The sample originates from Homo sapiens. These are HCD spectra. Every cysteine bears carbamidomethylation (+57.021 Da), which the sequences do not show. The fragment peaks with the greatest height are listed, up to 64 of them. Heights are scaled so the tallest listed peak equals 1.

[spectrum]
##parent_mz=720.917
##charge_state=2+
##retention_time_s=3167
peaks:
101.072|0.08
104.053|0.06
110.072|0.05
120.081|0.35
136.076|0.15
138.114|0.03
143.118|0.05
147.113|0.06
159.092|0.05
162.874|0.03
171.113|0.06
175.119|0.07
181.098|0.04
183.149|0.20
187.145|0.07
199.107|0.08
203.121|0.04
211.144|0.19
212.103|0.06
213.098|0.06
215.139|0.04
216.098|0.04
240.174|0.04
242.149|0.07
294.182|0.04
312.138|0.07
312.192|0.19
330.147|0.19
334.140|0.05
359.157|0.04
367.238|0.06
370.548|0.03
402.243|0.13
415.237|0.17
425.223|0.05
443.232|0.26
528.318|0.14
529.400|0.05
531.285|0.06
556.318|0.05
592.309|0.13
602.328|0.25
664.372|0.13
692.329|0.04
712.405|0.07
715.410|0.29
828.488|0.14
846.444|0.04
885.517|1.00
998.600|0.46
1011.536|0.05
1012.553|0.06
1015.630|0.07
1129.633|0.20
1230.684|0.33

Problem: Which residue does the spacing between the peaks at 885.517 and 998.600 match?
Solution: The separation is 113.083, consistent with leucine or isoleucine (L/I) at residue mass 113.084.

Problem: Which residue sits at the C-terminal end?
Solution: Arginine, symbol R.

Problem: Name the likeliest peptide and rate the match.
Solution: LPTMIGLLAEAGVR [0.99]

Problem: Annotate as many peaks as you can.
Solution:
885.517,y9
998.600,y10
1230.684,y12
715.410,y7
443.232,b4
602.328,y6
183.149,a2
1129.633,y11
330.147,int PTM
312.192,b3
211.144,b2
415.237,a4
828.488,y8
528.318,a5
402.243,y4
664.372,y13++
199.107,int PT
175.119,y1
312.138,int PTM-H2O
712.405,p-NH3++
104.053,imm. M
531.285,y5
171.113,int IG
556.318,b5
143.118,int IG-CO
425.223,b4-H2O
294.182,b3-H2O
181.098,int PT-H2O

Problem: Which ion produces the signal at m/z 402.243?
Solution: You are looking at y4 at m/z 402.243, which corresponds to the last 4 residues (AGVR), charge 1+.